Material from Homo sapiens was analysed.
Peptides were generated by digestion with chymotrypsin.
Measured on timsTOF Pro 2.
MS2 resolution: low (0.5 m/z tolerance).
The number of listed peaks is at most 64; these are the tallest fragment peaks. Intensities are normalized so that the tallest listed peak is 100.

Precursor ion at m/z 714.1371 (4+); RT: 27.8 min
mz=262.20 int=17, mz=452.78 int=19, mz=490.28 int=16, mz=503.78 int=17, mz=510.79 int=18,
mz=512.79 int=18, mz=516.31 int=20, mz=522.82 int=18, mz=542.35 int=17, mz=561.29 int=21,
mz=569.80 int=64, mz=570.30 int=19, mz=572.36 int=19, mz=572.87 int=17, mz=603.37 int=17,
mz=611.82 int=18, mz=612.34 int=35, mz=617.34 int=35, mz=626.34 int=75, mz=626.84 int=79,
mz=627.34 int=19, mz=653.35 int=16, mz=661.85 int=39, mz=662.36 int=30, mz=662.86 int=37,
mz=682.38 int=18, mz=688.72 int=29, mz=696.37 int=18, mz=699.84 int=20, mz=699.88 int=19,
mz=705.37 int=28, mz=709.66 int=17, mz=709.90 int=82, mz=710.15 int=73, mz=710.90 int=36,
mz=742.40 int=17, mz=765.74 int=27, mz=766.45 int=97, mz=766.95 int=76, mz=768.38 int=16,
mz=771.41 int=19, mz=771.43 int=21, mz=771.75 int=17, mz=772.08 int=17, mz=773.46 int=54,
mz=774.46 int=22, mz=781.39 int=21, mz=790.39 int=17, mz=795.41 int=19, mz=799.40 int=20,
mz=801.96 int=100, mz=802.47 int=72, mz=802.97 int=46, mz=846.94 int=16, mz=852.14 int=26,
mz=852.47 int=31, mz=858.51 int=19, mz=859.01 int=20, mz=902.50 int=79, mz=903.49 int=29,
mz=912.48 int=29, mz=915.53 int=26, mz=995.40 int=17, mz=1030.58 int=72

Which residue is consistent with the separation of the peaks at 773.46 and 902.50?
Difference 129.04, in line with glutamate (E) (residue mass 129.04).

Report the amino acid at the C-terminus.
L/I (leucine or isoleucine).

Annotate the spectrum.
603.37 -> y5; 773.46 -> y7; 902.50 -> y8; 1030.58 -> y9; 766.45 -> y14 2+; 801.96 -> y15 2+; 858.51 -> y16 2+; 915.53 -> y17 2+; 542.35 -> b5; 512.79 -> b9 2+; 569.80 -> b10 2+; 626.34 -> b11 2+; 661.85 -> b12 2+; 705.37 -> b13 2+; 799.40 -> b15 2+; 912.48 -> b17 2+; 790.39 -> b7-H2O or b15-H2O 2+; 709.90 -> precursor-H2O 4+; 774.46 -> y7 13C; 903.49 -> y8 13C

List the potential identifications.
{"DGKIKHEDTNLASSTIIKEGIDRTVL": "99%"}